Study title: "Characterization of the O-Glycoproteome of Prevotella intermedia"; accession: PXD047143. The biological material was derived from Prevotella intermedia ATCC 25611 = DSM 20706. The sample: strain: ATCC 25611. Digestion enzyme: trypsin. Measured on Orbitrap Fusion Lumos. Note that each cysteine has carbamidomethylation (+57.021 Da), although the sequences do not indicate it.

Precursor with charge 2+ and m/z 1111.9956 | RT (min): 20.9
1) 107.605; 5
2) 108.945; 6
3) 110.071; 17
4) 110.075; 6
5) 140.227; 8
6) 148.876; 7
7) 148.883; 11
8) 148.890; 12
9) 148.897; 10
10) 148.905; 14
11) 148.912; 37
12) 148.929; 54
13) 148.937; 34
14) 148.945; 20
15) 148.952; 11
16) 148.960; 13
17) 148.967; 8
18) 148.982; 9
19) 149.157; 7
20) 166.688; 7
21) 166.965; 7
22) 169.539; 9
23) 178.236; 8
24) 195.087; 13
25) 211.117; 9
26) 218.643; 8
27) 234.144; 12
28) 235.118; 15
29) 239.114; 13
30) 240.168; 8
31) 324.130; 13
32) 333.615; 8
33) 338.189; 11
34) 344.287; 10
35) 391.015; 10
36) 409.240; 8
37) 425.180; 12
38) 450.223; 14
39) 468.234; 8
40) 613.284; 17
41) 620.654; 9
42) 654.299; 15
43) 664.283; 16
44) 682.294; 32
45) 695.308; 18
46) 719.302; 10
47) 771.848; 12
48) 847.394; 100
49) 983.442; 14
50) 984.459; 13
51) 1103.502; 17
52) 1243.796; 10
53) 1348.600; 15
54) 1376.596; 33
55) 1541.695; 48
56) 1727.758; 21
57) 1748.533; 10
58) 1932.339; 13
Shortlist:
1. WATHGEPSSTNAHPHYSESK, probability 90%
PTMs: none
Chemical formula: C96H135N29O33
Calculated mass: 2221.9777 Da
Precursor error: -0.5 ppm
Matched intensity: 43%
Observed mass: 2221.977 Da
Stretches of unproven order: W1-A2, T3-H4, G5-E6, P7-A12, P14-H15, S17-E18, S19-K20
Matched peaks: imm H at 110.07; y2 at 234.14; HGE internal at 324.13; THGE internal at 425.18; y4 at 450.22; y5 at 613.28; a6 at 654.30; b6-H2O at 664.28; b6 at 682.29; y7 at 847.39; y18++ at 983.44; y8 at 984.46; a13 at 1348.60; b13 at 1376.60; y14 at 1541.70; y16 at 1727.76